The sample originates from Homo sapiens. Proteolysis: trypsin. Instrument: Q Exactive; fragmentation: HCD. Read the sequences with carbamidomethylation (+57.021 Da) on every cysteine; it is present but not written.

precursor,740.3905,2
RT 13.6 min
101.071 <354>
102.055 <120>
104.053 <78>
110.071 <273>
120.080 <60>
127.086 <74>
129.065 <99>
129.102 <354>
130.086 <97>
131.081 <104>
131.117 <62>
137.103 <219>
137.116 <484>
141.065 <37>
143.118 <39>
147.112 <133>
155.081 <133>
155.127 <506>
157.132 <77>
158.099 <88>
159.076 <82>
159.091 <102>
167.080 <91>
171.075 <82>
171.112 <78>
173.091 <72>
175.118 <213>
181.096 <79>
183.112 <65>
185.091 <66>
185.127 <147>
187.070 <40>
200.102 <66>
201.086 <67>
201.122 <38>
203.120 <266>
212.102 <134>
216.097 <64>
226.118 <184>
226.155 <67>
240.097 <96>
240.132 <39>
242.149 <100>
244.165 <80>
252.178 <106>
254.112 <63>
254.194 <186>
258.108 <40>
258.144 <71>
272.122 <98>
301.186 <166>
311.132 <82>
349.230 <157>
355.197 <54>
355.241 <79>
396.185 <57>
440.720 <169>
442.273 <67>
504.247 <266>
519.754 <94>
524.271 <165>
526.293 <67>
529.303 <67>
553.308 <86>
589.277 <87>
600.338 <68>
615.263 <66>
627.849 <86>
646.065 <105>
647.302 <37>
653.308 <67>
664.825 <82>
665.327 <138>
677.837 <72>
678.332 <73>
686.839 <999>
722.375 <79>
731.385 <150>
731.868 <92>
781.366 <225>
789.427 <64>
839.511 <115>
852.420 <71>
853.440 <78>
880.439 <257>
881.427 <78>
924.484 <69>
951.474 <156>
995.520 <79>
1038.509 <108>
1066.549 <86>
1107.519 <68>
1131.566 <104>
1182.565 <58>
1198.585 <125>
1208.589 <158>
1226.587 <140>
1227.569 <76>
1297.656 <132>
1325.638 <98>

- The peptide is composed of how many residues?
  Length: 14 residues.

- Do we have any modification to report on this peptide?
  Yes, specifically a heavy SILAC label on R2 and a heavy SILAC label on K14.

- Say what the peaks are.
  102.055 is Imm-E, 137.116 is y1-H2O, 155.127 is y1, 240.097 is EGA-H2O internal, 240.132 is VAS-H2O internal, 242.149 is AVA internal, 254.194 is y2, 258.108 is EGA internal, 258.144 is VAS internal, 355.241 is y3, 440.720 is b8^2, 442.273 is y4, 519.754 is b10^2, 524.271 is b4, 529.303 is y5, 600.338 is y6, 653.308 is b5, 731.385 is precursor-H2O^2, 731.868 is precursor-NH3^2, 781.366 is b7, 880.439 is b8, 951.474 is b9, 1038.509 is b10, 1107.519 is b11-H2O, 1182.565 is y12-H2O, 1198.585 is a12, 1208.589 is b12-H2O, 1226.587 is b12, 1297.656 is a13, 1325.638 is b13

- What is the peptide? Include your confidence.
  1) IR(+10.01)EDEGAVASSTVK(+8.01) (99%)

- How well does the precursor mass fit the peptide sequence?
  By calculation the m/z is 740.3921, which means an error of -2.1 ppm.